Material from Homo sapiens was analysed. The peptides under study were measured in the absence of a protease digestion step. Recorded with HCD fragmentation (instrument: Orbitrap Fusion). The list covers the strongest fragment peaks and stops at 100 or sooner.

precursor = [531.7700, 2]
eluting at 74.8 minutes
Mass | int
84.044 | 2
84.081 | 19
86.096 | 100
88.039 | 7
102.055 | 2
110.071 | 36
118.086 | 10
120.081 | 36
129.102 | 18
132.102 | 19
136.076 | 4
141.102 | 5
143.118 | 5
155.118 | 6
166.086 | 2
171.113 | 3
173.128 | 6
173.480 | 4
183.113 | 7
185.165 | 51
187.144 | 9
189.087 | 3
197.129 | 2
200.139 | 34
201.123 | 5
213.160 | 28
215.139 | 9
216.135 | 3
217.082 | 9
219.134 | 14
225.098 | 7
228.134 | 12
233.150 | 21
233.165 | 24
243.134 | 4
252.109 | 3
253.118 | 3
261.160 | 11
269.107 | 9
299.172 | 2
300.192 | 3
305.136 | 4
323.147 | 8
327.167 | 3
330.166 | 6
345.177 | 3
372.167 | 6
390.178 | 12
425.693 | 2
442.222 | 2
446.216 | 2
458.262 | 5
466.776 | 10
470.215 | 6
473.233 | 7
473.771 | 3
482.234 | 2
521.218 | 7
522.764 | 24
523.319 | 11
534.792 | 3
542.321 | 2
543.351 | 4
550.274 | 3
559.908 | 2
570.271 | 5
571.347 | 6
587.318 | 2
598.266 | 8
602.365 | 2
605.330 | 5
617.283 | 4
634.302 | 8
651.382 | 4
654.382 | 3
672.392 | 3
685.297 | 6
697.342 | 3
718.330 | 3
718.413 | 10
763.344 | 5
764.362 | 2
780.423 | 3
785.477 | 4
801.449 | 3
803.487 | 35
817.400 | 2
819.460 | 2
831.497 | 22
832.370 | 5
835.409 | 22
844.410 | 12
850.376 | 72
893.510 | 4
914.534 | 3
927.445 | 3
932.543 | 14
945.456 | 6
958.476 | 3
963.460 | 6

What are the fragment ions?
166.09: y(1), 253.12: y(2), 390.18: y(3), 521.22: y(4), 634.30: y(5), 763.34: y(6), 850.38: y(7), 425.69: y(7)++, 963.46: y(8), 482.23: y(8)++, 213.16: b(2), 300.19: b(3), 542.32: b(5), 372.17: y(3)-H2O, 252.11: y(4)-H2O++, 832.37: y(7)-H2O, 945.46: y(8)-H2O, 473.23: y(8)-H2O++, 185.17: a(2), 522.76: precursor-H2O++, 173.13: internal LS-CO, 183.11: internal LS-H2O, 189.09: internal SE-CO, 201.12: internal LS, 215.14: internal EI-CO, 217.08: internal SE, 225.10: internal HS, 243.13: internal EI, 269.11: internal MH, 330.17: internal LSE, 84.04: imm(E-H2O), 86.10: imm(L/I), 102.06: imm(E), 110.07: imm(H), 120.08: imm(F)

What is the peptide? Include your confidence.
VLSEIMHSF, probability 99%

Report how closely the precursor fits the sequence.
Expected m/z 531.7681; deviation +3.6 ppm.

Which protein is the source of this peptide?
Importin-5 (IPO5, O00410), residues 765 to 773.